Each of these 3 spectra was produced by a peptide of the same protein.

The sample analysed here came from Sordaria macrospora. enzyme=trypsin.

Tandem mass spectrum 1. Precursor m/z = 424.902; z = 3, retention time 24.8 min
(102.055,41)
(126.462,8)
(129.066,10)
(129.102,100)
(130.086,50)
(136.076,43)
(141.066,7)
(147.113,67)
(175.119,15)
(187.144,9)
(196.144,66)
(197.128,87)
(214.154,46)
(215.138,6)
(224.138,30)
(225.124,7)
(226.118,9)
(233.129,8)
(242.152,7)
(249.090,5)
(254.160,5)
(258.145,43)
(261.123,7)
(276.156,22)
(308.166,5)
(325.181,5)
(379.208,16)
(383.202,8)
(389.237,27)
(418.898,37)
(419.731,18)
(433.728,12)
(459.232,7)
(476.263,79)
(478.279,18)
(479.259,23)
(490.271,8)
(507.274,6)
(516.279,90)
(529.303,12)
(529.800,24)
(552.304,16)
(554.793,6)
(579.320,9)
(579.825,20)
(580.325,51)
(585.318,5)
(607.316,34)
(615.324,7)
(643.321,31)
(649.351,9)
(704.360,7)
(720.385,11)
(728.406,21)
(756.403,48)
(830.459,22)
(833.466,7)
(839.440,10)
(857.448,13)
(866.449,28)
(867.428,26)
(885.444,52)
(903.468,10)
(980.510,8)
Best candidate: QLPREPYLEK (prob. 99%)
Annotated peaks:
102.055,immonium E
129.102,y1-H2O
130.086,y1-NH3
136.076,immonium Y
147.113,y1
214.154,a2
224.138,b2-H2O
225.124,b2-NH3
233.129,internal-PY-CO
242.152,b2
254.160,internal-PR
258.145,y2-H2O
261.123,internal-PY
276.156,y2
325.181,y5++
383.202,internal-PRE
389.237,y3
418.898,prec-H2O+++
433.728,b7-H2O++
459.232,y7-NH3++
478.279,b4-NH3
490.271,b8-H2O++
507.274,y8-H2O++
516.279,y8++
552.304,y4
554.793,b9-H2O++
607.316,b5-NH3
643.321,internal-PREPY
649.351,y5
704.360,b6-NH3
756.403,internal-PREPYL
866.449,b7-H2O
867.428,b7-NH3
980.510,b8-NH3

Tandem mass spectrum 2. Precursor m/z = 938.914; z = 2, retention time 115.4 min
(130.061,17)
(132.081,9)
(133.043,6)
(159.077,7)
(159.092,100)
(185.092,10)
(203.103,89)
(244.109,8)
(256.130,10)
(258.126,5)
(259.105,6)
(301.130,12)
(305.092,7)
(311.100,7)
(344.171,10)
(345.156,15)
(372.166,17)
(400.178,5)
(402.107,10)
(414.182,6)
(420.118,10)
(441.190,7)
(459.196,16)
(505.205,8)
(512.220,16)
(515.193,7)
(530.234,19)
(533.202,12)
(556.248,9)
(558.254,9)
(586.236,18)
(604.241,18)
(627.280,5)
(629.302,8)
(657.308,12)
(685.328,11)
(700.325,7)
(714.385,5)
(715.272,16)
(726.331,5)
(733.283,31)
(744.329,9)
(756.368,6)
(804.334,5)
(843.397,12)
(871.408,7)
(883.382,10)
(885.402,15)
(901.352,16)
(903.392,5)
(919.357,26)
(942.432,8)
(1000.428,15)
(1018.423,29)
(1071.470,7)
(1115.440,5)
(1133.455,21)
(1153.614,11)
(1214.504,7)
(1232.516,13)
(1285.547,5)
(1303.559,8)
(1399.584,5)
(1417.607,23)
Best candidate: DGSC(+57.02)LAEWVDVAGGWASP (prob. 99%)
Annotated peaks:
133.043,immonium C(cam)
159.077,internal-AS
159.092,immonium W
185.092,y2-H2O
203.103,y2
244.109,internal-GW
256.130,y3-H2O
301.130,internal-GGW
305.092,internal-GSC(+57.02)
345.156,internal-C(+57.02)LA
372.166,internal-AGGW
402.107,b4-H2O
420.118,b4
505.205,a5
515.193,b5-H2O
533.202,b5
556.248,y6-H2O
586.236,b6-H2O
604.241,b6
627.280,y7-H2O
715.272,b7-H2O
733.283,b7
901.352,b8-H2O
919.357,b8
1000.428,b9-H2O
1018.423,b9
1115.440,b10-H2O
1133.455,b10
1214.504,b11-H2O
1232.516,b11
1285.547,b12-H2O
1303.559,b12
1399.584,b14-H2O
1417.607,b14

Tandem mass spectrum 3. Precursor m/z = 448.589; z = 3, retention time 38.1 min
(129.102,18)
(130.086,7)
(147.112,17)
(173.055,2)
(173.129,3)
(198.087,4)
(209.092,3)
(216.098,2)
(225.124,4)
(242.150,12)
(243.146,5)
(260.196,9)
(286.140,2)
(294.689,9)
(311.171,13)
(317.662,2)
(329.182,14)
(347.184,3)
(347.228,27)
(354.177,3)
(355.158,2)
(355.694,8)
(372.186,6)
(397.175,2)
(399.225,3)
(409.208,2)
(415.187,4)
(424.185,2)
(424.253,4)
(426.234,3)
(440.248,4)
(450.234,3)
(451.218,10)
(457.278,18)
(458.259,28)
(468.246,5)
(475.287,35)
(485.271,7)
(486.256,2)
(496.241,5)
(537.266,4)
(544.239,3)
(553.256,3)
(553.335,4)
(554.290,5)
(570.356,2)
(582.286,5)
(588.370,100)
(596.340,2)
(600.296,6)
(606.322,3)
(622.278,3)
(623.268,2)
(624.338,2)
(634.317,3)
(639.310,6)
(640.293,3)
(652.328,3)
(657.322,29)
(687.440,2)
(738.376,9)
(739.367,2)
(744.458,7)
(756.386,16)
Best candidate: NKELDGVIQSIK (prob. 99%)
Annotated peaks:
129.102,y1-H2O
130.086,y1-NH3
147.112,y1
173.055,internal-DG
198.087,internal-QS-H2O
216.098,internal-QS
242.150,internal-IQ
243.146,b2
260.196,y2
286.140,internal-LDG
294.689,y5++
311.171,internal-IQS-H2O
329.182,internal-IQS
347.228,y3
354.177,b3-H2O
355.158,b3-NH3
372.186,b3
426.234,b8-H2O++
457.278,y4-H2O
458.259,y4-NH3
468.246,b4-NH3
475.287,y4
485.271,b4
486.256,internal-KELD
570.356,y5-H2O
582.286,b5-H2O
588.370,y5
600.296,b5
639.310,b6-H2O
640.293,b6-NH3
657.322,b6
687.440,y6
738.376,b7-H2O
739.367,b7-NH3
744.458,y7
756.386,b7

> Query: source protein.
Uncharacterized protein (SMACR_02037, A0A8S8ZXK6).

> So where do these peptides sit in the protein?
NKELDGVIQSIK (129-140), QLPREPYLEK (434-443), DGSCLAEWVDVAGGWASP (486-503).

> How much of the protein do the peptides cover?
40 of its 503 residues (8%).